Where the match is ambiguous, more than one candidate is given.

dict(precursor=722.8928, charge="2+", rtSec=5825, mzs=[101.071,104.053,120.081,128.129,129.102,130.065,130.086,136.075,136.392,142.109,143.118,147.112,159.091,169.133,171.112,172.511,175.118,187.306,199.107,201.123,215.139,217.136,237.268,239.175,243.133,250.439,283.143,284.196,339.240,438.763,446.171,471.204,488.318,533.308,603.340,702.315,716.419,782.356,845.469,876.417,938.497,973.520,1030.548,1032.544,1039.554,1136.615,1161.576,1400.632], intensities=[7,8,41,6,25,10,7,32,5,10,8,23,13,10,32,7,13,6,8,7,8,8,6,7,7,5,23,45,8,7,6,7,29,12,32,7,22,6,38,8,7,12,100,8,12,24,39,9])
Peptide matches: {"IGLMGQEIDSLIR": "99%"}
PTMs: none
Molecular formula: C62H109N17O20S
Precursor mass error: -3.1 ppm
Backbone bonds with an ion: 9 of 12
Taxon: Saccharomyces cerevisiae
Observed mass: 1443.771 Da
Residues the ladder does not order: I1-G2, S10-I12
Fragment ions: 101.071 immonium Q, 104.053 immonium M, 143.118 a2+, 171.112 b2+, 175.118 y1+, 201.123 internal SL, 215.139 internal EI-CO, 243.133 internal EI, 284.196 b3+, 446.171 internal MGQE, 488.318 y4+, 603.340 y5+, 716.419 y6+, 845.469 y7+, 973.520 y8+, 1030.548 y9+, 1161.576 y10+

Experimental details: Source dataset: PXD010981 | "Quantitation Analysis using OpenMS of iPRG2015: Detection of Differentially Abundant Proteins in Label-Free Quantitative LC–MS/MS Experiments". Organism of origin: Saccharomyces cerevisiae. The sample: strain: S288c (ATCC 204508); material: tryptic digest of whole cells with spiked-in protein digests; spike-in mixture: sample 1. The peptides come from proteins digested with trypsin. Setup: Q Exactive, HCD.